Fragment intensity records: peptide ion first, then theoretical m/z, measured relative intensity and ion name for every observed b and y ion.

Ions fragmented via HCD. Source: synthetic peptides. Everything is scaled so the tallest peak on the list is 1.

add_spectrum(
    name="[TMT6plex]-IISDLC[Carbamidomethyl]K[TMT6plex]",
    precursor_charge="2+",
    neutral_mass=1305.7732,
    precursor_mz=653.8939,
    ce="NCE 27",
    productMz=[649.390,658.397,343.254,964.534,456.338,851.449,536.306,376.276,543.370,764.417,771.481,931.512],
    I=[1.00,0.93,0.88,0.66,0.46,0.43,0.21,0.20,0.14,0.10,0.10,0.05],
    ann=["y_3+","b_4+","b_1+","y_6+","b_2+","y_5+","y_2+","y_1+","b_3+","y_4+","b_5+","b_6+"]
)

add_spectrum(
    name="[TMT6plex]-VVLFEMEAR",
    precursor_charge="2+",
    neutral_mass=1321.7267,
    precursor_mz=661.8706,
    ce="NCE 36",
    productMz=[246.156,817.502,994.503,329.239,428.307,175.119,1077.585,948.543,541.391,688.460,895.434,506.239,782.350],
    I=[1.00,0.86,0.67,0.62,0.57,0.49,0.44,0.33,0.31,0.31,0.31,0.29,0.11],
    ann=["y_2+","b_5+","y_8+","b_1+","b_2+","y_1+","b_7+","b_6+","b_3+","b_4+","y_7+","y_4+","y_6+"]
)

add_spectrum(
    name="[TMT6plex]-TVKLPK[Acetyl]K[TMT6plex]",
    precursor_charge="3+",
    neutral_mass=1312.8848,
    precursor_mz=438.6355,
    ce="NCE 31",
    productMz=[322.221,558.381,643.434,376.276,279.694,546.381,671.465,378.763,273.694,756.518,336.236],
    I=[1.00,0.70,0.67,0.29,0.27,0.18,0.12,0.08,0.02,0.02,0.01],
    ann=["y_3++","b_3+","y_3+","y_1+","b_3++","y_2+","b_4+","y_4++","y_2++","y_4+","b_4++"]
)

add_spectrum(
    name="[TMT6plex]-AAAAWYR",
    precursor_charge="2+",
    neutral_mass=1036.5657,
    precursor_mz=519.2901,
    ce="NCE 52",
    productMz=[443.282,175.119,372.244,514.319,301.207,338.182,524.262,595.299,666.336,737.373],
    I=[1.00,0.82,0.55,0.49,0.30,0.09,0.03,0.03,0.02,0.02],
    ann=["b_3+","y_1+","b_2+","b_4+","b_1+","y_2+","y_3+","y_4+","y_5+","y_6+"]
)

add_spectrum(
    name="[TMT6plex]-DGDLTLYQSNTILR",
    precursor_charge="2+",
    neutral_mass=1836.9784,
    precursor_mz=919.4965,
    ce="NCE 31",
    productMz=[517.246,345.197,175.119,844.461,1321.747,731.377,994.532,630.330,1007.525,1107.616,1208.663,1135.583,1493.796,831.468,703.410,402.219,288.203,401.287,502.335,1550.790],
    I=[1.00,0.36,0.35,0.35,0.33,0.28,0.22,0.21,0.17,0.15,0.15,0.14,0.13,0.12,0.10,0.07,0.06,0.06,0.05,0.05],
    ann=["b_3+","b_1+","y_1+","b_6+","y_11+","b_5+","y_8+","b_4+","b_7+","y_9+","y_10+","b_8+","y_13+","y_7+","y_6+","b_2+","y_2+","y_3+","y_4+","b_12+"]
)

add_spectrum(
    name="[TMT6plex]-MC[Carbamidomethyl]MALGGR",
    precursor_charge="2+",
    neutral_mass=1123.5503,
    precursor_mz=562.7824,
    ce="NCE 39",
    productMz=[723.319,175.119,521.241,652.282,361.211,764.354,836.403,289.162,473.283,604.324,893.424,950.446,402.246,232.140],
    I=[1.00,0.81,0.69,0.63,0.44,0.37,0.25,0.22,0.22,0.22,0.18,0.17,0.16,0.10],
    ann=["b_4+","y_1+","b_2+","b_3+","b_1+","y_7+","b_5+","y_3+","y_5+","y_6+","b_6+","b_7+","y_4+","y_2+"]
)

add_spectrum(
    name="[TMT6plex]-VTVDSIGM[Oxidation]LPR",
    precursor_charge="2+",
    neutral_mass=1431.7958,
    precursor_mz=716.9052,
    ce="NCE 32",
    productMz=[644.382,789.429,329.239,1104.572,901.519,1048.555,731.414,430.286,1161.639,272.172,844.498,1003.524,904.456,529.355,175.119,385.256,589.313],
    I=[1.00,0.53,0.51,0.48,0.43,0.36,0.28,0.24,0.21,0.20,0.19,0.15,0.14,0.13,0.08,0.07,0.06],
    ann=["b_4+","y_7+","b_1+","y_10+","b_7+","b_8+","b_5+","b_2+","b_9+","y_2+","b_6+","y_9+","y_8+","b_3+","y_1+","y_3+","y_5+"]
)

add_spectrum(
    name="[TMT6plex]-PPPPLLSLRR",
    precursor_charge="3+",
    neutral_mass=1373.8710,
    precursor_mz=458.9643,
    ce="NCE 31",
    productMz=[175.119,476.309,524.835,600.887,731.465,327.223,531.336,1048.663],
    I=[1.00,0.67,0.67,0.67,0.67,0.33,0.33,0.33],
    ann=["y_1+","y_8++","y_9++","b_9++","b_5+","b_1+","y_4+","y_9+"]
)

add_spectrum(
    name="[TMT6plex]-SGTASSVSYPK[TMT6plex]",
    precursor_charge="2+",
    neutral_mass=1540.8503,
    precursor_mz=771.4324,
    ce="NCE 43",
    productMz=[473.328,720.373,906.473,475.271,376.276,633.341,317.202,819.441,546.308,723.424,374.224,636.392,1069.536,822.492,909.524,1067.593],
    I=[1.00,0.34,0.24,0.23,0.20,0.20,0.19,0.19,0.18,0.13,0.11,0.11,0.05,0.03,0.03,0.01],
    ann=["y_2+","b_6+","b_8+","b_3+","y_1+","b_5+","b_1+","b_7+","b_4+","y_4+","b_2+","y_3+","b_9+","y_5+","y_6+","y_8+"]
)